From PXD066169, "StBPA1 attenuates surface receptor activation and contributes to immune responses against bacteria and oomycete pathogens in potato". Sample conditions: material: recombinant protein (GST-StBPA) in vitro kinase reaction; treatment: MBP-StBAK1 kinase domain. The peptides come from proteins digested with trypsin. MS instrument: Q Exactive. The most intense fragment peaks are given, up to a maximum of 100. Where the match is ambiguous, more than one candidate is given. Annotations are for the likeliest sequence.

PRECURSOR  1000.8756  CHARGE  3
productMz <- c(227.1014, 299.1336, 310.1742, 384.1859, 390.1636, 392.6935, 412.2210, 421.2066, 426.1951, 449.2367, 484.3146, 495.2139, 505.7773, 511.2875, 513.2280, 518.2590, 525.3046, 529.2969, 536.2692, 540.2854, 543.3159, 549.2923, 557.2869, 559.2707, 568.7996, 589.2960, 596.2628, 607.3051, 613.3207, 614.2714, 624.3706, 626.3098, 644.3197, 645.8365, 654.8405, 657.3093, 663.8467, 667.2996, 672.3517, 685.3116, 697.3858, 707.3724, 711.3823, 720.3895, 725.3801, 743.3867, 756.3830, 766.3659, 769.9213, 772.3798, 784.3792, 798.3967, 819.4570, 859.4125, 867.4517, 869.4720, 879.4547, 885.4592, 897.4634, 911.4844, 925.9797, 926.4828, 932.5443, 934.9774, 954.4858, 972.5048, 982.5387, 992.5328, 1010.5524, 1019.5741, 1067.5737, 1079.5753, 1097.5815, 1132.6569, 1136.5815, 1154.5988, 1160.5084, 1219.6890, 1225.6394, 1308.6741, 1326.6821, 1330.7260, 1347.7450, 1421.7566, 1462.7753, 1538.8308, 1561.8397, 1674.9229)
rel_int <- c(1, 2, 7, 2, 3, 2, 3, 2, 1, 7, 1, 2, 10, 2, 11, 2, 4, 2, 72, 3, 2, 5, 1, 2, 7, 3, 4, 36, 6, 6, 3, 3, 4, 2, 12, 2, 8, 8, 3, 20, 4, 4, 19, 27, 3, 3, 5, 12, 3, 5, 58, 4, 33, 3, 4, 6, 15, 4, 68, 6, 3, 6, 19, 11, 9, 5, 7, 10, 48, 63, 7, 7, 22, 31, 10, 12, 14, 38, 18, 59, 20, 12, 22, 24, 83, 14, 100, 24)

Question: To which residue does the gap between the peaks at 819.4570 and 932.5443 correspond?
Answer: For a gap of 113.0873, the match is leucine or isoleucine (L/I), with residue mass 113.0841.

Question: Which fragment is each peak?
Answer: y2 310.17, y4 536.27, y5 607.31, y6 720.39, y7 819.46, y8 932.54, y9 1019.57, y10 1132.66, y11 1219.69, y12 1347.75, y13 1462.78, y14 1561.84, y15 1674.92, b4 384.19, b5 513.23, b6 614.27, b7 685.31, b8 784.38, b9 897.46, b10 1010.55, b11 1097.58, b12 1154.60, b13 1225.64, b14 1326.68, b16 1538.83, y3-H2O 421.21, y4-H2O 518.26, y5-H2O 589.30, y12-NH3 1330.73, b5-H2O 495.21, b6-H2O 596.26, b7-H2O 667.30, b8-H2O 766.37, b9-H2O 879.45, b10-H2O 992.53, b11-H2O 1079.58, b12-H2O 1136.58, b14-H2O 1308.67, b15-H2O 1421.76, a8 756.38, a9 869.47, int(PE) 227.10, int(PEY) 390.16

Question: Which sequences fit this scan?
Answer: PQSAETAVLLSGATIVDQSISIVLAPEYK, probability 99%

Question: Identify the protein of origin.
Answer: RRM domain-containing protein (KY290_030264, A0ABQ7UN42), residues 52 to 80; number of other genes with the same peptide: 1.

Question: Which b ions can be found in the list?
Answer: b4, b5, b6, b7, b8, b9, b10, b11, b12, b13, b14 and b16.

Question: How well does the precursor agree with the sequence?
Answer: The expected m/z is 1000.8762, making the error -0.6 ppm.

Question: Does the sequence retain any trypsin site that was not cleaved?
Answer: It has none.